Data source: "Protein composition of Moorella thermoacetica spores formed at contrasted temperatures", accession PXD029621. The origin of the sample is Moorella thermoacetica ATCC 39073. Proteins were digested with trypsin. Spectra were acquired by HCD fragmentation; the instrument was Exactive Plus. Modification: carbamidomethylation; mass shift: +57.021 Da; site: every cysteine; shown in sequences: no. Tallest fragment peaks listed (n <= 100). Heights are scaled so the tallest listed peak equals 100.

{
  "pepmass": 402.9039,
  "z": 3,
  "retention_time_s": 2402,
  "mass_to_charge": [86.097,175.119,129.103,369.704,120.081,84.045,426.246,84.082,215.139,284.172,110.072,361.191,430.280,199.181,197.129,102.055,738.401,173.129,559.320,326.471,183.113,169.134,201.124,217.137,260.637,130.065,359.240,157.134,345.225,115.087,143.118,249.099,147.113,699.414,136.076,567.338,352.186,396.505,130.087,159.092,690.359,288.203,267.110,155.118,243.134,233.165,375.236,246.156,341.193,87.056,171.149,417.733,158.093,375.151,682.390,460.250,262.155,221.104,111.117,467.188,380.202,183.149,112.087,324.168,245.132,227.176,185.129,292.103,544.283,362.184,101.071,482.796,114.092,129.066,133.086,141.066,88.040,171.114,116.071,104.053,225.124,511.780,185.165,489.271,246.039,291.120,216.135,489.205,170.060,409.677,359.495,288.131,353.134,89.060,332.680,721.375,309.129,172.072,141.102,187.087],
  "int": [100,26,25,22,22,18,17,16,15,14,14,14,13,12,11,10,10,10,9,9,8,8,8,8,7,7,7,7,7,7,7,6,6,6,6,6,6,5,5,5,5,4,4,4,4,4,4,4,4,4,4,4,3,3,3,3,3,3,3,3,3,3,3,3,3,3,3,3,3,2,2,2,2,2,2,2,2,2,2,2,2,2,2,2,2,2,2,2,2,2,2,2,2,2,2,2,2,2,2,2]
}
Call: ELLIGNHALAR
Est. probability: 99%
Molecular formula: C53H91N17O15 | Calculated mass: 1205.6881 Da | Mass error: +1.5 ppm | Intensity explained: 52% | Cleavages seen: 9 of 10 | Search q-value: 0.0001 | Neutral mass: 1205.690 Da
Assigned peaks: {"84.045": "imm(E-H2O)", "86.097": "imm(L/I)", "87.056": "imm(N)", "102.055": "a(1)", "110.072": "imm(H)", "112.087": "imm(R-NH3)", "143.118": "int(IG-CO)", "157.134": "int(AL-CO)", "158.093": "y(1)-NH3", "171.114": "int(IG)", "172.072": "int(GN)", "175.119": "y(1)", "185.129": "int(AL)", "199.181": "int(LL-CO)", "215.139": "a(2)", "225.124": "b(2)-H2O", "227.176": "int(LL)", "243.134": "b(2)", "246.156": "y(2)", "284.172": "y(5)(2+)", "309.129": "int(GNH)", "332.680": "y(6)-NH3(2+)", "341.193": "y(6)(2+)", "359.240": "y(3)", "361.191": "y(7)-NH3(2+)", "369.704": "y(7)(2+)", "417.733": "y(8)-NH3(2+)", "426.246": "y(8)(2+)", "430.280": "y(4)", "567.338": "y(5)", "721.375": "y(7)-NH3", "738.401": "y(7)"}